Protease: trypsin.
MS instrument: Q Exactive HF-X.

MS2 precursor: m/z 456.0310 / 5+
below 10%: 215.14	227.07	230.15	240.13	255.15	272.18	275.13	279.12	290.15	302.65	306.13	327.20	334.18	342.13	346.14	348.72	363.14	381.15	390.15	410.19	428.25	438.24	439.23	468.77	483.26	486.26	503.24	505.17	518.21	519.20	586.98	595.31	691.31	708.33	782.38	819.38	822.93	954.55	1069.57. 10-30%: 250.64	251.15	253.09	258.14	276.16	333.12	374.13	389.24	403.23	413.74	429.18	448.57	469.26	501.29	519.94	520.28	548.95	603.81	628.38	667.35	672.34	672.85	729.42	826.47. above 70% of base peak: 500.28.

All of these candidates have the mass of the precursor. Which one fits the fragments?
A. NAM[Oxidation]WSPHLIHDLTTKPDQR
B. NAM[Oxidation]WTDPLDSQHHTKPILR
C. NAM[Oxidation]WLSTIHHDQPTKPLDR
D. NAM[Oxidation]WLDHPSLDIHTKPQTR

C, i.e. NAM[Oxidation]WLSTIHHDQPTKPLDR. The b and y ions that match come to 2 for A, 2 for B, 20 for C and 4 for D.

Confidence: 0.99
Fragment matches: 215.14 int TI, 230.15 int TK, 250.64 y4++, 251.15 int IH, 253.09 int HD, 276.16 y7+++, 290.15 y2+, 327.20 int PTK, 333.12 b3+, 381.15 int HDQ, 390.15 int HHD, 403.23 y3+, 413.74 y7++, 439.23 int STIH, 448.57 y11+++, 468.77 y8-H2O++, 469.26 y8-NH3++, 483.26 y4-NH3+, 486.26 y12+++, 500.28 y4+, 518.21 int HHDQ, 519.20 b4+, 519.94 y13+++, 548.95 y14+++, 595.31 y10-NH3++, 603.81 y10++, 628.38 y5+, 672.34 y11++, 729.42 y6+, 822.93 y14++, 826.47 y7+, 954.55 y8+, 1069.57 y9+